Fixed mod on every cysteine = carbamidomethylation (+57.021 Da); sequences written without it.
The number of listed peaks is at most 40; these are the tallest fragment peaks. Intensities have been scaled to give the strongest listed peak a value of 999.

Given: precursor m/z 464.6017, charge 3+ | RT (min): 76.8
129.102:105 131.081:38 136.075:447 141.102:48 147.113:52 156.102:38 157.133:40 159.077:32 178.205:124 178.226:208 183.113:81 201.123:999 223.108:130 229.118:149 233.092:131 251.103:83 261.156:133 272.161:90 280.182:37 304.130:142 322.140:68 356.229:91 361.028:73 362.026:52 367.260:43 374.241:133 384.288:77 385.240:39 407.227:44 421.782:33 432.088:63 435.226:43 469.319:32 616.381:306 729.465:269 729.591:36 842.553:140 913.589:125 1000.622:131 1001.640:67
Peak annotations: 129.10 (y1-H2O) | 131.08 (y2²⁺) | 136.08 (immonium Y) | 147.11 (y1) | 159.08 (int SA) | 201.12 (a2) | 223.11 (int YS-CO) | 229.12 (b2) | 233.09 (int YS-H2O) | 251.10 (int YS) | 261.16 (y2) | 272.16 (int SAL) | 304.13 (int YSA-H2O) | 322.14 (int YSA) | 356.23 (y3-H2O) | 374.24 (y3) | 421.78 (y6²⁺) | 435.23 (int LYSA) | 469.32 (int LIK[GG]) | 616.38 (y4) | 729.47 (y5) | 842.55 (y6) | 913.59 (y7) | 1000.62 (y8)
Putative peptide: DLYSALIK[GG]LNK (99%)
Mods: a diglycine remnant of ubiquitin on K8; Formula: C63H106N16O19; Calculated monoisotopic mass: 1390.7820 Da; Mass error: +0.9 ppm; Bonds covered: 9 of 10; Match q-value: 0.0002; Source protein: CAAX prenyl protease 1 homolog (ZMPSTE24, O75844); Residues: 430-440; Measured neutral mass: 1390.783 Da

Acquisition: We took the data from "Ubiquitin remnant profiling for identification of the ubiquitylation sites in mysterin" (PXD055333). Species: Homo sapiens. The sample: strain: HEK293T; material: cells; genotype: mysterin RING finger mutant (H4014N) overexpression; extract: K-ε-GG ubiquitin remnant peptide enrichment. Digestion of the proteins employed trypsin. Measured on Orbitrap Fusion Lumos (HCD).